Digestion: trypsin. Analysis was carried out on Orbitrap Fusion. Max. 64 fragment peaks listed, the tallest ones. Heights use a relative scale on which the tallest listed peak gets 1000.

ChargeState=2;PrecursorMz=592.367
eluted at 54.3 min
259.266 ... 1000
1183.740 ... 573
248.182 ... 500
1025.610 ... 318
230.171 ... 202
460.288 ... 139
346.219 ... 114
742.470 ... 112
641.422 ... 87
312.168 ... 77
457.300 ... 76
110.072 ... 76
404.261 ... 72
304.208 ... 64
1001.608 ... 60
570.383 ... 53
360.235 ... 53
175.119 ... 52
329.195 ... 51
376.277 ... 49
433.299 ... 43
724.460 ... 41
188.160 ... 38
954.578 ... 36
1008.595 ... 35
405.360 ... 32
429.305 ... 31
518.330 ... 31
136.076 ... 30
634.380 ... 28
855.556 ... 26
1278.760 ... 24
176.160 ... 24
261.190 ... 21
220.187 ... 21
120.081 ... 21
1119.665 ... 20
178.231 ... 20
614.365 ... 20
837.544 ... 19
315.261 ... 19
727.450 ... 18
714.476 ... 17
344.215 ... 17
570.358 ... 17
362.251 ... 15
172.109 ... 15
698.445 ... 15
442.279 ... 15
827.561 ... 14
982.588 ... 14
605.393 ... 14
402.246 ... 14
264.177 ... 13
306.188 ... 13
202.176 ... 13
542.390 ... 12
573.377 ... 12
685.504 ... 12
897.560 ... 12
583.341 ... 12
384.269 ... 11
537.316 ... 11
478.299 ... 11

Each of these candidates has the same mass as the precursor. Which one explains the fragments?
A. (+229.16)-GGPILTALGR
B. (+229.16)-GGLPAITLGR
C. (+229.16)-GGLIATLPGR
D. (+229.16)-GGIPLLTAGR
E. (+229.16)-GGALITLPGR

C - (+229.16)-GGLIATLPGR.

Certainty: 0.90
Ions assigned:
175.119 → y1
230.171 → tag ion
312.168 → y3-NH3
329.195 → y3
344.215 → b2
429.305 → a3
442.279 → y4
457.300 → b3
542.390 → a4
570.383 → b4
614.365 → y6
641.422 → b5
714.476 → a6
724.460 → b6-H2O
727.450 → y7
742.470 → b6
827.561 → a7
837.544 → b7-H2O
855.556 → b7
897.560 → y9
1183.740 → prec